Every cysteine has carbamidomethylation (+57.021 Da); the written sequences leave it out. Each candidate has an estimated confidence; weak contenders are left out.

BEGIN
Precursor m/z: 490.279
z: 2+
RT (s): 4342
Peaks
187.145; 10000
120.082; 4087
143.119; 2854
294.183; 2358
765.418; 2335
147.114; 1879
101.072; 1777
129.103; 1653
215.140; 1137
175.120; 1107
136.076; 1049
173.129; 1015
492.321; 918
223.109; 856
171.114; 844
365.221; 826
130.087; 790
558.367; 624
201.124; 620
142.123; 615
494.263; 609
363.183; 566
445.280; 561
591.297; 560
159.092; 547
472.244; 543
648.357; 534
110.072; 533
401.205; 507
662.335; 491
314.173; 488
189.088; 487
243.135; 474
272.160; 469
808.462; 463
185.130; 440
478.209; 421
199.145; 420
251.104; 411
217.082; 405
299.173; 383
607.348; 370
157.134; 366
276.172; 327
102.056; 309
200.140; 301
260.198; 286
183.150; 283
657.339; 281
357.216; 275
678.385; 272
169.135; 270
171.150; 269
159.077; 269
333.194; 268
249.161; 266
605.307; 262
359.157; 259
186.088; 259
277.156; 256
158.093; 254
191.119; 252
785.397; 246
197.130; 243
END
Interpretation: TISAIEAFK
Reliability: very high, 99%
Other contenders: n/a
Modified residues: none; Elemental formula: C45H74N10O14; Calculated monoisotopic mass: 978.5386 Da; Share of listed intensity explained: 59%; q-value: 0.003; Organism: Candida albicans; Termini: one end was not made by the enzyme; Order taken from the database: T1-I2
Matched peaks: 102.06 is E immonium, 120.08 is F immonium, 129.10 is y1-H2O, 130.09 is y1-NH3, 147.11 is y1, 157.13 is internal-AI-CO, 159.08 is internal-SA, 173.13 is internal-IS-CO, 185.13 is internal-AI, 187.15 is a2, 197.13 is b2-H2O, 201.12 is internal-IS, 215.14 is b2, 243.14 is internal-IE, 272.16 is internal-ISA, 276.17 is y2-H2O, 277.16 is y2-NH3, 294.18 is y2, 314.17 is internal-AIE, 365.22 is y3, 401.21 is internal-SAIE, 494.26 is y4, 607.35 is y5, 678.39 is y6, 765.42 is y7

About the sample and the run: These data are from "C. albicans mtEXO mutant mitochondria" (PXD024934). The sample under study is from Candida albicans. Conditions of this sample: material: isolated mitochondria; extract: FASP trypsin digest. Proteolysis: trypsin. Spectra from LTQ Orbitrap Elite, fragmentation method HCD.